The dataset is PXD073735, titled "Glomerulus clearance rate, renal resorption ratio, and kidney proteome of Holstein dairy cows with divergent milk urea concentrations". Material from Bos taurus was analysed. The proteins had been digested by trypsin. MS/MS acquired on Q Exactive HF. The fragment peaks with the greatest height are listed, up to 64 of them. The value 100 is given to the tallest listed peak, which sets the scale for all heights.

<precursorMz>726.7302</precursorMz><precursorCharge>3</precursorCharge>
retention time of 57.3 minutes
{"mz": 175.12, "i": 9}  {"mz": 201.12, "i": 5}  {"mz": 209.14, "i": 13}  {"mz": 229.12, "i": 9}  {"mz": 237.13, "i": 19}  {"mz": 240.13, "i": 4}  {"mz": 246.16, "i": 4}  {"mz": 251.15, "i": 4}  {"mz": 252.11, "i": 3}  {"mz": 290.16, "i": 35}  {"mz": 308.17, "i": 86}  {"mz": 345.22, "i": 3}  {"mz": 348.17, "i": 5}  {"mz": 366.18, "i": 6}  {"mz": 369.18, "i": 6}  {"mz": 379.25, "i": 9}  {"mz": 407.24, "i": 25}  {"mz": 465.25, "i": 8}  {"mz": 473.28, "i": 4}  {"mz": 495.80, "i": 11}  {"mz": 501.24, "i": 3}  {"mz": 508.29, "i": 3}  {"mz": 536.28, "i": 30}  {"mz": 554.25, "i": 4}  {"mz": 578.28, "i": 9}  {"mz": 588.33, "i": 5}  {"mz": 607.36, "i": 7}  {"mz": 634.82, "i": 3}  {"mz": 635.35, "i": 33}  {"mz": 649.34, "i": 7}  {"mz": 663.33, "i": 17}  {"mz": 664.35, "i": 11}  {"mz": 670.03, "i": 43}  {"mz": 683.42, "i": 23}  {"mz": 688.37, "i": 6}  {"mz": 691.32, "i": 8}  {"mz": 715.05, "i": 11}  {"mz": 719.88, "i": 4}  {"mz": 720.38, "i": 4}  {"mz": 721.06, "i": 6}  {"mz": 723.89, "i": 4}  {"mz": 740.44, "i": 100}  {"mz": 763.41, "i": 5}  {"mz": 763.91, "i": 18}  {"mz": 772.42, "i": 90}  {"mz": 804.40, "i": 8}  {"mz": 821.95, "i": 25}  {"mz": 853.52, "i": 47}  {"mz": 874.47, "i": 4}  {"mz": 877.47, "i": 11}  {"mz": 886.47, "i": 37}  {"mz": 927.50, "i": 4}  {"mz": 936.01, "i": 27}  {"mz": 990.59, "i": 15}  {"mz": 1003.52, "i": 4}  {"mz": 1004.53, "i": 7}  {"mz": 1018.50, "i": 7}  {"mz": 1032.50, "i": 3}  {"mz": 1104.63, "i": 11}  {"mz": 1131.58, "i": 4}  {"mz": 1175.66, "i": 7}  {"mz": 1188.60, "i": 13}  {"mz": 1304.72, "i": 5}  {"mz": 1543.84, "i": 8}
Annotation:
  175.12 y1
  246.16 y2
  345.22 y3
  473.28 y4
  683.42 y6
  740.44 y7
  853.52 y8
  990.59 y9
  495.80 y9²⁺
  1104.63 y10
  1175.66 y11
  588.33 y11²⁺
  1304.72 y12
  688.37 y13²⁺
  723.89 y14²⁺
  1543.84 y15
  772.42 y15²⁺
  821.95 y16²⁺
  886.47 y17²⁺
  936.01 y18²⁺
  1004.53 y19²⁺
  670.03 y19³⁺
  308.17 b3
  407.24 b4
  536.28 b5
  635.35 b6
  874.47 b9
  1003.52 b10
  1188.60 b12
  663.33 b13²⁺
  719.88 b14²⁺
  763.41 y15-H2O²⁺
  763.91 y15-NH3²⁺
  877.47 y17-H2O²⁺
  927.50 y18-NH3²⁺
  290.16 b3-H2O
  379.25 a4
  508.29 a5
  607.36 a6
  721.06 parent-NH3³⁺
  201.12 int. VE-CO
  209.14 int. HV-CO
  229.12 int. VE
  237.13 int. HV
  240.13 int. PAA
  251.15 int. IH
  252.11 int. NH
  348.17 int. HVE-H2O
  366.18 int. HVE
  369.18 int. PAAE
  465.25 int. HVEV
  554.25 int. PAAEAN
  720.38 b14²⁺ M+1
What it could be:
  GIHVEVPAAEANHLGPLQVAR (almost certain, 99%)
Modified residues: none
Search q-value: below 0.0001
Observed mass: 2177.169 Da